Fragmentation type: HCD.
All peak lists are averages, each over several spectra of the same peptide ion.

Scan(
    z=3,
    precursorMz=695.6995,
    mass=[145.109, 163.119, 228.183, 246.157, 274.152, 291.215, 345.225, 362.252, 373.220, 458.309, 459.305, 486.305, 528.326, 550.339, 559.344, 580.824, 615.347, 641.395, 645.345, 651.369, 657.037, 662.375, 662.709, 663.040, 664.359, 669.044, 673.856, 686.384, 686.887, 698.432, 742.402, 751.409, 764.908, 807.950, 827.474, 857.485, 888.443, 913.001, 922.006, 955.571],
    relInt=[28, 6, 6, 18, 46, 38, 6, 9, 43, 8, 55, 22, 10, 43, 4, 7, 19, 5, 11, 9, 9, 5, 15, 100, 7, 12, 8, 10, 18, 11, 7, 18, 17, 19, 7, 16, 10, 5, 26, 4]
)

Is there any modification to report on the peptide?
Yes, namely an iTRAQ 4-plex tag on the N-terminus, an iTRAQ 4-plex tag on K8, phosphorylation on S12 and an iTRAQ 4-plex tag on K15.

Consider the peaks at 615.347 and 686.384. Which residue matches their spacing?
The interval measures 71.037 and matches alanine (A), residue mass 71.037.

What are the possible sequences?
[iTRAQ4plex]-EVIEASDK[iTRAQ4plex]EGLS[Phospho]PAK[iTRAQ4plex] - 0.99

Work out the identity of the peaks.
* 291.215 = y1+
* 362.252 = y2+
* 459.305 = y3+
* 274.152 = b1+
* 373.220 = b2+
* 486.305 = b3+
* 615.347 = b4+
* 686.384 = b5+
* 888.443 = b7+
* 580.824 = b8++
* 645.345 = b9++
* 673.856 = b10++
* 528.326 = y4-H3PO4+
* 698.432 = y6-H3PO4+
* 827.474 = y7-H3PO4+
* 550.339 = y8-H3PO4++
* 651.369 = y10-H3PO4++
* 686.887 = y11-H3PO4++
* 751.409 = y12-H3PO4++
* 807.950 = y13-H3PO4++
* 857.485 = y14-H3PO4++
* 764.908 = b12-H3PO4++
* 246.157 = a1+
* 345.225 = a2+
* 458.309 = a3+
* 663.040 = precursor-H3PO4+++
* 145.109 = cleaved tag

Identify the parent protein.
Serine/threonine-protein kinase PRP4 homolog (Prp4k, Q61136), residues 83 to 97.